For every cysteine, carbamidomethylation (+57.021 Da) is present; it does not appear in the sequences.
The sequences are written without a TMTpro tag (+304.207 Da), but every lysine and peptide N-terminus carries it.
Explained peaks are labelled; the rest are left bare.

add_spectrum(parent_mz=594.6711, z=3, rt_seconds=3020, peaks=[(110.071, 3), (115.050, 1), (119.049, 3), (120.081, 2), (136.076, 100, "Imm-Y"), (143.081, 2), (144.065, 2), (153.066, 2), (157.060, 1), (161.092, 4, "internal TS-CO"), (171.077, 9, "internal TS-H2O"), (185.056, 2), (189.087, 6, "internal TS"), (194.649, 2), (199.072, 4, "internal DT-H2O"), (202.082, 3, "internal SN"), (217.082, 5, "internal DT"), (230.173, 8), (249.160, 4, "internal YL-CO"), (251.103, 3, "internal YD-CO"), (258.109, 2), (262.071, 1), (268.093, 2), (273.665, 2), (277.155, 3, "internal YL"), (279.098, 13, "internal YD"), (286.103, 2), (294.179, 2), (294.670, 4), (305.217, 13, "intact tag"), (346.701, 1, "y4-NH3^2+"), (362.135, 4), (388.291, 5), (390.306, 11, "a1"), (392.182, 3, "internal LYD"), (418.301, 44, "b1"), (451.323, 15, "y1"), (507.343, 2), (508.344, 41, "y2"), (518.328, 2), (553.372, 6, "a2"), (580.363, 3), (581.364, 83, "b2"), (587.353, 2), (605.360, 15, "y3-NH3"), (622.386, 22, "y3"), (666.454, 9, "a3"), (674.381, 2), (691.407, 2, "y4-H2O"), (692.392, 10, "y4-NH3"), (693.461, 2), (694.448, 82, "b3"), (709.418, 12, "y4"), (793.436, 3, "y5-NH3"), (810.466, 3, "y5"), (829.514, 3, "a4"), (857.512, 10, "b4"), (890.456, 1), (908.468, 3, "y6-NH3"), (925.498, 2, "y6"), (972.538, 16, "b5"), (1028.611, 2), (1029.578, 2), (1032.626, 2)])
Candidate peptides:
1. IYLYDTSNGK, 99%
PTMs: only the fixed ones
Elemental formula: C69[13C]14H130N14[15N]4O24
Monoisotopic mass: 1780.9856 Da
Precursor error: +3.3 ppm
Matched intensity: 89%
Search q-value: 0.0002
Protein match: Tudor and KH domain-containing protein (TDRKH, Q9Y2W6)
Species: Homo sapiens
Observed mass: 1780.991 Da
Order not shown by the fragments: none

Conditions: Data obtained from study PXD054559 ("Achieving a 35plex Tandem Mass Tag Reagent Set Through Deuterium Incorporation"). Species: Homo sapiens. Peptides were produced with trypsin as the protease. The method of fragmentation was HCD.